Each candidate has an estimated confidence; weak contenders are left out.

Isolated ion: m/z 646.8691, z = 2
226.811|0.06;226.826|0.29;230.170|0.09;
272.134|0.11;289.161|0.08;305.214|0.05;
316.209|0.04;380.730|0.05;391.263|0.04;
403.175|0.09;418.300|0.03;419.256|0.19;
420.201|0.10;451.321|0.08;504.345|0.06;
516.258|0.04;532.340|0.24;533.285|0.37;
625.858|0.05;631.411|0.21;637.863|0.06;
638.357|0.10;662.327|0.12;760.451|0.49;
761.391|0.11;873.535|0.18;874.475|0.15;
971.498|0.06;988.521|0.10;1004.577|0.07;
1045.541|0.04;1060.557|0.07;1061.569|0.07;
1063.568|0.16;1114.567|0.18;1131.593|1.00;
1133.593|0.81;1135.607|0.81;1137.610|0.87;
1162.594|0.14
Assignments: y3-NH3+ at 272.134, y3+ at 289.161, tag ion at 305.214, a1+ at 391.263, y4-NH3+ at 403.175, b1+ at 419.256, y4+ at 420.201, a2+ at 504.345, y5-NH3+ at 516.258, b2+ at 532.340, y5+ at 533.285, b3+ at 631.411, precursor-H2O++ at 637.863, precursor-NH3++ at 638.357, y6+ at 662.327, b4+ at 760.451, y7+ at 761.391, b5+ at 873.535, y8+ at 874.475, b6+ at 1004.577
Top candidate: (+304.21)-NLVELMGGR (near certain)
Chemical formula: C49[13C]7H98N14[15N]2O16S; Calculated monoisotopic mass: 1291.7243 Da; Precursor error: -0.5 ppm; Explained intensity: 36%; Cleavages seen: 6 of 8; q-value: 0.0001; Source protein: Sensory/regulatory protein RpfC (Bd0596, Q6MQ84); Protein positions: 726-734; Species: Bdellovibrio bacteriovorus; Order not fixed by the main ion series: G7-R9

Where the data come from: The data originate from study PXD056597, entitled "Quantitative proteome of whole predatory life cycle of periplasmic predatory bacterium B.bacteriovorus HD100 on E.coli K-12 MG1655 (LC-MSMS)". The material is from Bdellovibrio bacteriovorus HD100. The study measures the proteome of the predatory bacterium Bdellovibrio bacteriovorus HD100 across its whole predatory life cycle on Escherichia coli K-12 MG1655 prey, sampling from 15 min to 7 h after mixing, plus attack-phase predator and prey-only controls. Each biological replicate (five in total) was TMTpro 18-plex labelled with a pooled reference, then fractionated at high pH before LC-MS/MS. Conditions of this sample: strain: HD100 and K-12 MG1655; material: cell pellet; genotype: wild type; medium: Ca/HEPES buffer. Digestion: trypsin. The data come from Orbitrap Fusion Lumos.